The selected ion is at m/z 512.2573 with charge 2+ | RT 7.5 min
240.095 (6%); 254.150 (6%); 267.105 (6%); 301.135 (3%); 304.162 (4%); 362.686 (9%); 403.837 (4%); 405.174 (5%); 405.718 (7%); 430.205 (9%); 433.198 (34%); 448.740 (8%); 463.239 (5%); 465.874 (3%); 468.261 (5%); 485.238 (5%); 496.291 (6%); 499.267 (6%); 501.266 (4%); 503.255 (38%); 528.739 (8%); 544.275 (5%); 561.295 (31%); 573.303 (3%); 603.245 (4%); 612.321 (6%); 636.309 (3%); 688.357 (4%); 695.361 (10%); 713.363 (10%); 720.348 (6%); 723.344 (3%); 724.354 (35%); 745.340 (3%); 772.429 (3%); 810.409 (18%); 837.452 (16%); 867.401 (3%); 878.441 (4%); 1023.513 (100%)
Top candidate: EGLYKEER [0.99]
Modified residues: none
Formula: C44H70N12O16
Theoretical neutral mass: 1022.5033 Da
Bond coverage: 5 of 7
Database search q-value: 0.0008
From protein: 2-amino-3-ketobutyrate coenzyme A ligase (kbl, B2ULD3)
Protein's organism: Akkermansia muciniphila
Neutral mass: 1022.500 Da
Order taken from the database: E1-G2, E7-R8
Fragment matches:
240.095 (6%) <?>; 254.150 (6%) <?>; 267.105 (6%) <?>; 301.135 (3%) <?>; 304.162 (4%) <y2>; 362.686 (9%) <y5++>; 403.837 (4%) <?>; 405.174 (5%) <?>; 405.718 (7%) <?>; 430.205 (9%) <?>; 433.198 (34%) <y3>; 448.740 (8%) <?>; 463.239 (5%) <?>; 465.874 (3%) <?>; 468.261 (5%) <?>; 485.238 (5%) <?>; 496.291 (6%) <?>; 499.267 (6%) <?>; 501.266 (4%) <?>; 503.255 (38%) <precursor-H2O++>; 528.739 (8%) <?>; 544.275 (5%) <y4-NH3>; 561.295 (31%) <y4>; 573.303 (3%) <b5-H2O>; 603.245 (4%) <?>; 612.321 (6%) <?>; 636.309 (3%) <?>; 688.357 (4%) <?>; 695.361 (10%) <?>; 713.363 (10%) <?>; 720.348 (6%) <b6>; 723.344 (3%) <?>; 724.354 (35%) <y5>; 745.340 (3%) <?>; 772.429 (3%) <?>; 810.409 (18%) <?>; 837.452 (16%) <y6>; 867.401 (3%) <?>; 878.441 (4%) <?>; 1023.513 (100%) <?>

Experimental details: The sample originates from Akkermansia muciniphila ATCC BAA-835. Experimental condition: strain: ATCC BAA-835; treatment: monoculture; medium: BHI base medium; material: cell pellet; time: 24 h. The digest was prepared with trypsin. Instrument: timsTOF Pro.